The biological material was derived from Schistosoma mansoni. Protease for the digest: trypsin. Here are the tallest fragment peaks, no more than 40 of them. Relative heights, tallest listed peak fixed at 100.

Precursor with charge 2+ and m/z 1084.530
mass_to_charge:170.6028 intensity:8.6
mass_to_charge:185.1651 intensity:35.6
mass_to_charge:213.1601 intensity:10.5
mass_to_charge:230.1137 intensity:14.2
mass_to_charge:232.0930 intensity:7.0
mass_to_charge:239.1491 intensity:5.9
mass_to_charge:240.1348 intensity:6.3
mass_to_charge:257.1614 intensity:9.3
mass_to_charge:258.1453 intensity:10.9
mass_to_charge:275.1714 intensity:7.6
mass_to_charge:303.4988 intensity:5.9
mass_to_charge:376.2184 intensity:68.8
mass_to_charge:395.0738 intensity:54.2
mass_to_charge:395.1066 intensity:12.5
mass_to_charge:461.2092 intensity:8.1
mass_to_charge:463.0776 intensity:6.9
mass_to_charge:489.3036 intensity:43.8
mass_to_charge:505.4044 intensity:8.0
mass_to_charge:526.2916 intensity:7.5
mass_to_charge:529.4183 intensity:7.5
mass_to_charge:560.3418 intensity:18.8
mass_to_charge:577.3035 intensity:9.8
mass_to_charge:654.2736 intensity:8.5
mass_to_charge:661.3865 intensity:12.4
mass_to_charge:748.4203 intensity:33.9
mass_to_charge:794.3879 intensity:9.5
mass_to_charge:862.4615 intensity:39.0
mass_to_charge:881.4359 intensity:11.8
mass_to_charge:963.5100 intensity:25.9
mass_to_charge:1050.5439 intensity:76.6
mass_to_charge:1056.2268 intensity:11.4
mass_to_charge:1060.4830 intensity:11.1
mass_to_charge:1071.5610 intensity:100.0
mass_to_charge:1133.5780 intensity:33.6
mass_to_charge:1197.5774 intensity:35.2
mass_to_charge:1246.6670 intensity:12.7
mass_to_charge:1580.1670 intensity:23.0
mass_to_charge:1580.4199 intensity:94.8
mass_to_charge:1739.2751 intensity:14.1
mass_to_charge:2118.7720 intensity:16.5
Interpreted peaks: 275.1714 is y2 +QK, 376.2184 is y3 +T, 489.3036 is y4 +L, 560.3418 is y5 +A, 661.3865 is y6 +T, 748.4203 is y7 +S, 862.4615 is y8 +N, 963.5100 is y9 +T, 1050.5439 is y10 +S, 1197.5774 is y11 +M[+15.9949], 213.1601 is b2 +LV, 257.1614 is y2-H2O, 258.1453 is y2-NH3, 1133.5780 is y11-CH4SO, 1246.6670 is y12-CH4SO, 185.1651 is a2, 230.1137 is internal TQ, 232.0930 is internal SGS
Ranked matches:
#1 LVSGSGGADNLM[+15.9949]STNSTALTQK 99%
Modified residues: oxidation on M12
Formula: C87H150N26O36S
Matched intensity: 53%
Cleavages seen: 11 of 21
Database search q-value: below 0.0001
Measured neutral mass: 2167.045 Da
Order taken from the database: L1-V2, S3-L11, Q21-K22